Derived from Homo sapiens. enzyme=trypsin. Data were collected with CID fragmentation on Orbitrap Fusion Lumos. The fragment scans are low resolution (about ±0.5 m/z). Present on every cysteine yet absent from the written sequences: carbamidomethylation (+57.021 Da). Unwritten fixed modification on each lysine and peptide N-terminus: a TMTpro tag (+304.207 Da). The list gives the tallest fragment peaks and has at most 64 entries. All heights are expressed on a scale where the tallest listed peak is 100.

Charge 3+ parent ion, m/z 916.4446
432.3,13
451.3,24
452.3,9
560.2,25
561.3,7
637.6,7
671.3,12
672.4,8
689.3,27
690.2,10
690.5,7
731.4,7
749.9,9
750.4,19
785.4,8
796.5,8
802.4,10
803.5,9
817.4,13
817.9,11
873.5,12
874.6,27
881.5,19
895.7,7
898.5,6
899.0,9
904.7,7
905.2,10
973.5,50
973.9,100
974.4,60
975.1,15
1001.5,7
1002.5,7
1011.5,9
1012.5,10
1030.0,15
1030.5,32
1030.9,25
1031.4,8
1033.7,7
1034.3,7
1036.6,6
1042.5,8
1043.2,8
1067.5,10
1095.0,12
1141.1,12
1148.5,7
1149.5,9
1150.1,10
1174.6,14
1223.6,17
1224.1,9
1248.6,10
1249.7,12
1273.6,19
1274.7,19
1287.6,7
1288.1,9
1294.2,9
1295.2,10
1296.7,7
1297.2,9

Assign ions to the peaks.
973.9 -> b14++ | 1030.5 -> b15++ | 689.3 -> y5 | 560.2 -> y4 | 1273.6 -> b8 | 1223.6 -> b18++ | 1174.6 -> b7 | 432.3 -> y3 | 817.4 -> b11++ | 671.3 -> y5-H2O | 873.5 -> y7 | 690.2 -> y5 iso1 | 802.4 -> y6 | 1011.5 -> b6 | 796.5 -> b4 | 785.4 -> y6-NH3 | 1148.5 -> y19++ | 1296.7 -> y11-H2O | 561.3 -> y4 iso1 | 1001.5 -> y8 | 1287.6 -> b19++

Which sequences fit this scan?
FQDTSQYVCAELQALEQEQR (99%)

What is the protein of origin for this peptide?
EH domain-binding protein 1-like protein 1 (EHBP1L1, Q8N3D4), residues 1356 to 1375.

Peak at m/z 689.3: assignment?
mz=689.3; ion=y5; description=the last 5 residues (EQEQR), charge 1+

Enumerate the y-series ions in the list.
y3, y4, y5, y6, y7, y8 and y19.